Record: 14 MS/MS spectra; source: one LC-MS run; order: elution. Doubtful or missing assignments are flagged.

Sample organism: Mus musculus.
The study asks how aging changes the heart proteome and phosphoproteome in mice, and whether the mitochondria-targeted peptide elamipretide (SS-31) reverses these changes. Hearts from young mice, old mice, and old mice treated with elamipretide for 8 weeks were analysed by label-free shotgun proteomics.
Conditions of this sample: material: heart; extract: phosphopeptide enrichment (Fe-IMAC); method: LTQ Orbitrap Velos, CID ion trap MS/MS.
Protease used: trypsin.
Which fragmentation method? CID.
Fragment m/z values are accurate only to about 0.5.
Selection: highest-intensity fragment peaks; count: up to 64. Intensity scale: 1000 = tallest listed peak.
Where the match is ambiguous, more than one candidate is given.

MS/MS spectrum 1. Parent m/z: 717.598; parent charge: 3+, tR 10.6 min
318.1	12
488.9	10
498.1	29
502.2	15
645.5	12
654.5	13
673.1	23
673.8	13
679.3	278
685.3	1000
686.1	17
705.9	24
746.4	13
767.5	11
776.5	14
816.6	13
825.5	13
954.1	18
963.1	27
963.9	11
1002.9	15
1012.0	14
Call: KEEDEDES[Phospho]DEDDHHVSR [moderate, 70%]; alternatively KEEDEDESDEDDHHVS[Phospho]R [very weak, 20%]
The fragments leave the site open.
Matched peaks, taking the likeliest candidate: prec-98^3+ = 685.3, y16-98^2+ = 963.1

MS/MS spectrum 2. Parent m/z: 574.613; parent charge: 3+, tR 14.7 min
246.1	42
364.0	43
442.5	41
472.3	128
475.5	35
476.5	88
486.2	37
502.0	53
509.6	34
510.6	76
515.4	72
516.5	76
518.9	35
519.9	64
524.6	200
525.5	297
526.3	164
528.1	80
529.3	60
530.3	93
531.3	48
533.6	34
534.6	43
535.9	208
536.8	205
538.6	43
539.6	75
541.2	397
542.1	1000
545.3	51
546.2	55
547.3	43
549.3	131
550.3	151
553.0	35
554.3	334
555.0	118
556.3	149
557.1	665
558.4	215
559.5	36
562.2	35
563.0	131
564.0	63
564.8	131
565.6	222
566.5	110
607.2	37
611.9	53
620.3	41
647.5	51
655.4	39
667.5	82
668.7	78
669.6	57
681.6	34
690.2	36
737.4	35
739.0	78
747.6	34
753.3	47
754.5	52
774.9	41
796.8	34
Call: KKEPAISSQNS[Phospho]PEAR [strong, 85%]; alternatively KKEPAISS[Phospho]QNSPEAR [very weak, 10%]
The fragments leave the site open.
Matched intensity: 33%
Matched peaks, taking the likeliest candidate: prec-98^3+ = 542.1, y5-98 = 541.2, b5 = 554.3, y10-98^2+ = 535.9, y4 = 472.3, b9-18^2+ or y8-17^2+ = 476.5, b6 = 667.5, b7 = 754.5, y6 = 753.3, y6-98 = 655.4

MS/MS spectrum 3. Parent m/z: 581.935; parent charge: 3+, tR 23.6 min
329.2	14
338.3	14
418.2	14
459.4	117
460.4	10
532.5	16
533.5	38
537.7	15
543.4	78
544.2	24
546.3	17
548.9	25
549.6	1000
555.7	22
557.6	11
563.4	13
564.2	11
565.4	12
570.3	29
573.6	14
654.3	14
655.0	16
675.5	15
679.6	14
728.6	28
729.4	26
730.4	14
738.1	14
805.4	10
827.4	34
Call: RLS[Phospho]STSDIEEKENR [moderate, 65%]; alternatively RLSS[Phospho]TSDIEEKENR [very weak, 15%]; alternatively RLSSTS[Phospho]DIEEKENR [very weak, 10%]; alternatively RLSST[Phospho]SDIEEKENR [very weak, 5%]
The fragments leave the site open.
Matched peaks, taking the likeliest candidate: prec-98^3+ = 549.6, y7^2+ = 459.4, b7 = 827.4, b12^2+ = 728.6

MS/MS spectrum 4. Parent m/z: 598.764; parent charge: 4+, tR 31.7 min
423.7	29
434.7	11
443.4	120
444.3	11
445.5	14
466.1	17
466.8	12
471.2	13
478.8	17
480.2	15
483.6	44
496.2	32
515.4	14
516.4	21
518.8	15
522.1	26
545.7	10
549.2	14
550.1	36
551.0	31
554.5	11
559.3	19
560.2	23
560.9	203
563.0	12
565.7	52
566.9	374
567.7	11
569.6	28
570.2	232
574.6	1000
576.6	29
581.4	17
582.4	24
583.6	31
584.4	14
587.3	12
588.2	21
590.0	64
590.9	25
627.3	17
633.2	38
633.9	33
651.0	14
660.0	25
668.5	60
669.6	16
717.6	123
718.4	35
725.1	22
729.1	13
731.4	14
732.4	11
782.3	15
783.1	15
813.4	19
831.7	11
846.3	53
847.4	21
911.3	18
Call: ASRGDDEDIS[Phospho]TEFGHKAPSHR [moderate, 80%]; alternatively ASRGDDEDIST[Phospho]EFGHKAPSHR [very weak, 20%]
The fragments leave the site open.
Matched peaks, taking the likeliest candidate: prec-98^4+ = 574.6, b15^3+ = 566.9, b15-17^3+ or b15-18^3+ = 560.9, y12^2+ = 717.6, b8 = 846.3, y4 = 496.2, b8 13C = 847.4

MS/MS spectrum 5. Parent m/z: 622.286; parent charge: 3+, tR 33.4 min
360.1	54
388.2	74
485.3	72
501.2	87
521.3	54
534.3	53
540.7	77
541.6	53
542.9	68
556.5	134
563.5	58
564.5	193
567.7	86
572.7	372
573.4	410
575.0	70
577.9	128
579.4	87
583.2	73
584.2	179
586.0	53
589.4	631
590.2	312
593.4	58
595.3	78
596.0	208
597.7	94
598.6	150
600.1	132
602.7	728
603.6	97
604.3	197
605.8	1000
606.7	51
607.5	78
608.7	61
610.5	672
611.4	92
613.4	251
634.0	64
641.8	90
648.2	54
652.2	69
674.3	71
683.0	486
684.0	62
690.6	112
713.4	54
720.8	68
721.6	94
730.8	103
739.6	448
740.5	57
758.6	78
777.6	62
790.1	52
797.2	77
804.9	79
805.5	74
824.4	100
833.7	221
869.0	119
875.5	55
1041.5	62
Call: AGAGMITQHSSTAS[Phospho]PVNR [weak, 60%]; alternatively AGAGMITQHSST[Phospho]ASPVNR [very weak, 35%]
The fragments leave the site open.
Matched peaks, taking the likeliest candidate: b7 = 602.7, y12^2+ = 683.0, y13^2+ or b15^2+ = 739.6, y15^2+ = 833.7, b13-18^2+ = 598.6, b15-98^2+ or y13-98^2+ = 690.6, b7 13C = 603.6, b17-98^2+ = 797.2

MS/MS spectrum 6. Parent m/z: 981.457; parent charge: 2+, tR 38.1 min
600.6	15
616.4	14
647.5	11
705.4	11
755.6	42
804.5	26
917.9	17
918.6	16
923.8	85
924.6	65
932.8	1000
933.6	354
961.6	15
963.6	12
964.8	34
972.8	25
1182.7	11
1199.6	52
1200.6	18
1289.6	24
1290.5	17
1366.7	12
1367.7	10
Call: [Gln->pyro-Glu]-QQDLKS[Phospho]PSQRDEIAGAR [strong, 90%]
Matched intensity: 62%
Matched peaks: prec-98^2+ = 932.8, y11 = 1199.6, y14-98^2+ = 755.6, y14^2+ = 804.5, prec-18^2+ = 972.8, y11 13C = 1200.6, y6 = 616.4

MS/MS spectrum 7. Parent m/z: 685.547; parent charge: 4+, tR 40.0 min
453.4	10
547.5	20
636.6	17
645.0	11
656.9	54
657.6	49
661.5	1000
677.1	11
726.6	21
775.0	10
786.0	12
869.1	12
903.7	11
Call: [Gln->pyro-Glu]-QLHGHREHDNEDLGDS[Phospho]AENHLPR [strong, 90%]
Matched intensity: 84%
Matched peaks: prec-98^4+ = 661.5, b12^2+ = 726.6, b9^2+ = 547.5

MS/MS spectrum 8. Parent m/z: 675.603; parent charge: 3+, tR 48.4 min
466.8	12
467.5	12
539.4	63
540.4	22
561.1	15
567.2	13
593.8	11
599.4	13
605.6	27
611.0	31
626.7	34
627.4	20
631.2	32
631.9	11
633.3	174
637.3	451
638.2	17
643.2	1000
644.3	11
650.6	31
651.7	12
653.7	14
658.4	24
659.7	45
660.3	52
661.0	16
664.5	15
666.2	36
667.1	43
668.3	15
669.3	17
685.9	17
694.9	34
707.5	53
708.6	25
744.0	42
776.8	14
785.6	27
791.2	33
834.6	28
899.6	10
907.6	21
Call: ADES[Phospho]S[Phospho]DAAGEPQPAPAPVR [strong, 90%]
Matched intensity: 55%
Matched peaks: prec-98^3+ = 643.2, b5-17 = 633.3, y5 = 539.4, y7 = 707.5, b14-98^2+ = 694.9, y13^2+ = 631.2, b12-98^2+ = 611.0, y5 13C = 540.4, b8 = 907.6

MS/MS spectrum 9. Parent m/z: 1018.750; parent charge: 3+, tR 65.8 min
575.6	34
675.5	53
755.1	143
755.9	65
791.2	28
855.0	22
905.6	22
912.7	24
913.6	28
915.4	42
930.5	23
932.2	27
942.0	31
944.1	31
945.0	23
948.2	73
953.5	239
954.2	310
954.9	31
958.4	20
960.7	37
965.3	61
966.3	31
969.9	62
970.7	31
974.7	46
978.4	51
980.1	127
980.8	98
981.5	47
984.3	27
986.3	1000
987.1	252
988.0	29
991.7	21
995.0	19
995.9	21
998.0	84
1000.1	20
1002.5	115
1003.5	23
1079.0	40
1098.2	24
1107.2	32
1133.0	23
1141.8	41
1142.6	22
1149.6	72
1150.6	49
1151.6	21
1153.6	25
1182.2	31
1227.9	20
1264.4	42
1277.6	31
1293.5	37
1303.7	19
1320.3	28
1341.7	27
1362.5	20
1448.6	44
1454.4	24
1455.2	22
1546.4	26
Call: M[Oxidation]GQAGS[Phospho]TIS[Phospho]NSHAQPFDFPDDSQNAKK [very weak, 30%]; alternatively M[Oxidation]GQAGS[Phospho]TISNS[Phospho]HAQPFDFPDDSQNAKK [very weak, 20%]; alternatively M[Oxidation]GQAGSTIS[Phospho]NS[Phospho]HAQPFDFPDDSQNAKK [very weak, 10%]; alternatively M[Oxidation]GQAGS[Phospho]T[Phospho]ISNSHAQPFDFPDDSQNAKK [very weak, 10%]
The fragments leave the site open.
Matched peaks, taking the likeliest candidate: prec-98^3+ = 986.3, b17^2+ = 953.5, y13^2+ = 755.1, y9 = 1002.5, y10 = 1149.6, y6 = 675.5, y10 13C = 1150.6, b14-98 = 1448.6, b21-98^2+ = 1141.8, y19^2+ = 1107.2, b25-98^2+ = 1341.7, b14 = 1546.4, b20^2+ = 1133.0, y9 13C = 1003.5, y8 = 905.6

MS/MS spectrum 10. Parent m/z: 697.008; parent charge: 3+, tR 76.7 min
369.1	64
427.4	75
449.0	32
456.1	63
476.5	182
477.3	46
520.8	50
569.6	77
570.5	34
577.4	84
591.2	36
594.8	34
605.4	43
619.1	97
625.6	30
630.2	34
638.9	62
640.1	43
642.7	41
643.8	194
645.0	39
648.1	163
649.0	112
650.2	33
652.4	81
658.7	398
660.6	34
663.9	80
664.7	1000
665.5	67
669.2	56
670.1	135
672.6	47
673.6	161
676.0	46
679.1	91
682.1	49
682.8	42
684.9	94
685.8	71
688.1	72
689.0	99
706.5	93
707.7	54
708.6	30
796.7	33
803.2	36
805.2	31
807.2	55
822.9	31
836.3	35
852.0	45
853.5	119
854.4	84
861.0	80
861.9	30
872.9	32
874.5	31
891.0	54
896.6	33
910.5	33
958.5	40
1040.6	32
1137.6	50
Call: LVRPLYS[Phospho]VEVM[Oxidation]ETETAR [strong, 95%]
Matched intensity: 35%
Matched peaks: prec-98^3+ = 664.7, b11-98^2+ = 643.8, y7 = 853.5, b10^2+ = 619.1, y6 = 706.5, y5 = 577.4, y7 13C = 854.4, y14^2+ = 861.0, y6 13C = 707.7, b9 = 1137.6

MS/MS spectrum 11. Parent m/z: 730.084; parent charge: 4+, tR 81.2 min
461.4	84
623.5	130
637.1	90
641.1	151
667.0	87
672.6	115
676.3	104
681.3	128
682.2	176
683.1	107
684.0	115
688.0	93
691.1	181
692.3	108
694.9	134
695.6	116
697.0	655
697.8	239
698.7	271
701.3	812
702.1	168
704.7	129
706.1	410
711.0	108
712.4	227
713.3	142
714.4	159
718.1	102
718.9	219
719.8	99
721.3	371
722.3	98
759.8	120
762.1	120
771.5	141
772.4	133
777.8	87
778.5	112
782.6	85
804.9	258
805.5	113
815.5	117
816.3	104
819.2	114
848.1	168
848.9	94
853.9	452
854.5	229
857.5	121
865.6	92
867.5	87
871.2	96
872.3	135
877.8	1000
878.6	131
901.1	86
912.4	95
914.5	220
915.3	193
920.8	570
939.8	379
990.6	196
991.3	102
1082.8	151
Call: T[Phospho]GEADLSHTSSDDESRAGTPSLVTYLK [very weak, 30%]; alternatively TGEADLSHTS[Phospho]SDDESRAGTPSLVTYLK [very weak, 25%]; alternatively TGEADLSHTSS[Phospho]DDESRAGTPSLVTYLK [very weak, 15%]; alternatively TGEADLS[Phospho]HTSSDDESRAGTPSLVTYLK [very weak, 15%]
The fragments leave the site open.
Matched peaks, taking the likeliest candidate: y13^2+ = 697.0, y8 or b17^2+ = 920.8, b18-18^2+ = 939.8, b13^2+ = 698.7, b14-98^2+ = 714.4, y5 = 623.5, y15^2+ = 819.2

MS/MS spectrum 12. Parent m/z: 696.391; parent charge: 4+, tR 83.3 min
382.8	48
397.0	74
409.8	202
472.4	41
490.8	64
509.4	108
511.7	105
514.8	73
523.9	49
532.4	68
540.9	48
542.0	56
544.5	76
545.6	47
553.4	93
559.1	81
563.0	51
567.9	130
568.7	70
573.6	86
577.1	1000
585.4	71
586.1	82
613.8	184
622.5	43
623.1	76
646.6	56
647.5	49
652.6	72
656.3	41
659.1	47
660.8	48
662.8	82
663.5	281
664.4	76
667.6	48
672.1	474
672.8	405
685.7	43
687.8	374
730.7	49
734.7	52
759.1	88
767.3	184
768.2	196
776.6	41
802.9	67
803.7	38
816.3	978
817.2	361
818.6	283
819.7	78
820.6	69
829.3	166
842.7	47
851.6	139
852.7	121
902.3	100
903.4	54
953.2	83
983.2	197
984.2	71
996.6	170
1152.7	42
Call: SKRPIPISTTAPPIQS[Phospho]PLPVIPHQK [very strong, 99%]
Matched intensity: 47%
Matched peaks: b11^2+ = 577.1, y14^2+ = 816.3, prec-98^4+ = 672.1, y7 = 818.6, y7^2+ = 409.8, b18^2+ = 983.2, y13^2+ or y14-98^2+ = 767.3, b16-98^2+ = 829.3, y15^2+ = 851.6, y15^3+ or b11-18^2+ = 567.9, y4 = 509.4, y16^2+ = 902.3, y7 13C = 819.7, y5 = 622.5, b11 = 1152.7

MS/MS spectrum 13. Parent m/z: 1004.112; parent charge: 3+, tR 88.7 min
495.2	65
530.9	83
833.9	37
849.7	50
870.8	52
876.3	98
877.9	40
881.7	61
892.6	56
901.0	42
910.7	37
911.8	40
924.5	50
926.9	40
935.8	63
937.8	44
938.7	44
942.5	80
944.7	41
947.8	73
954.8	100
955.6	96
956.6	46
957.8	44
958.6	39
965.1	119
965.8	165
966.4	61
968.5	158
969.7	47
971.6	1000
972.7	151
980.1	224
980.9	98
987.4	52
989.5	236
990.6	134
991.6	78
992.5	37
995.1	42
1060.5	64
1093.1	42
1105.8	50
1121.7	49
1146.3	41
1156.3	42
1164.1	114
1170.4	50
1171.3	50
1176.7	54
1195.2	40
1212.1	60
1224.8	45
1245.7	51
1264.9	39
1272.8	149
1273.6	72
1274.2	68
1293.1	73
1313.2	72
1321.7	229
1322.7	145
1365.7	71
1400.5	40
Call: APLSPGVTTTLT[Phospho]DDEDAADAPGTFSMGHR [very weak, 35%]; alternatively APLSPGVT[Phospho]TTLTDDEDAADAPGTFSMGHR [very weak, 25%]; alternatively APLSPGVTT[Phospho]TLTDDEDAADAPGTFSMGHR [very weak, 10%]; alternatively APLSPGVTTT[Phospho]LTDDEDAADAPGTFSMGHR [very weak, 10%]
The fragments leave the site open.
Matched peaks, taking the likeliest candidate: prec-98^3+ = 971.6, y9 = 989.5, y25^2+ or b26^2+ = 1321.7, b26-98^2+ or y25-98^2+ = 1272.8, y9 13C = 990.6, y10^2+ = 530.9, y10 = 1060.5, y8 = 892.6, b12-98 = 1121.7, y22^2+ = 1195.2, b19-98^2+ = 926.9, b17-98^2+ = 833.9

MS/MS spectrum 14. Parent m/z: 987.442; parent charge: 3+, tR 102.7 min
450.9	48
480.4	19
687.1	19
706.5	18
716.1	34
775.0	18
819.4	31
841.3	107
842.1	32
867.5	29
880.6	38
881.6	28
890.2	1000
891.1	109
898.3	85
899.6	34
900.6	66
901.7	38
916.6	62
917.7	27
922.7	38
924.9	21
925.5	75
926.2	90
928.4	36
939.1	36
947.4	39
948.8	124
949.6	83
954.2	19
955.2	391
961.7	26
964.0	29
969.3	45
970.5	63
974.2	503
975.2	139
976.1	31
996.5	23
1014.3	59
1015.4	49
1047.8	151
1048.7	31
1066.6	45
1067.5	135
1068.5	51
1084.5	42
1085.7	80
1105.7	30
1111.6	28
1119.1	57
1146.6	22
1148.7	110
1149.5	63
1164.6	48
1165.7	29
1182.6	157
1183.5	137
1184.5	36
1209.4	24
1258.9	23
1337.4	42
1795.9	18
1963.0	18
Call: SVTS[Phospho]PISDFPAPPPYSAVS[Phospho]PPPEAFSR [moderate, 70%]; alternatively S[Phospho]VTSPISDFPAPPPYSAVS[Phospho]PPPEAFSR [very weak, 10%]; alternatively SVT[Phospho]SPISDFPAPPPYSAVS[Phospho]PPPEAFSR [very weak, 5%]; alternatively SVTSPIS[Phospho]DFPAPPPYSAVS[Phospho]PPPEAFSR [very weak, 5%]
The fragments leave the site open.
Matched peaks, taking the likeliest candidate: y16^2+ = 890.2, y18^2+ = 974.2, prec-98^3+ = 955.2, b11 = 1182.6, y19^2+ = 1047.8, b11 13C = 1183.5, y9 = 1067.5, y21^2+ = 1148.7, y16-98^2+ or y15^2+ = 841.3, b17^2+ = 898.3, y8 = 900.6, b9 = 1014.3, b21-18^2+ = 1119.1, y8^2+ = 450.9, b11-18 = 1164.6, b11-98 = 1084.5, y24^2+ = 1337.4, b18^2+ = 947.4, y8 13C = 901.7, b8 = 867.5, b11-18 13C = 1165.7, b10 = 1111.6, b9-18 = 996.5, y4 = 480.4, b19-98 = 1963.0, b18-98 = 1795.9, y6 = 706.5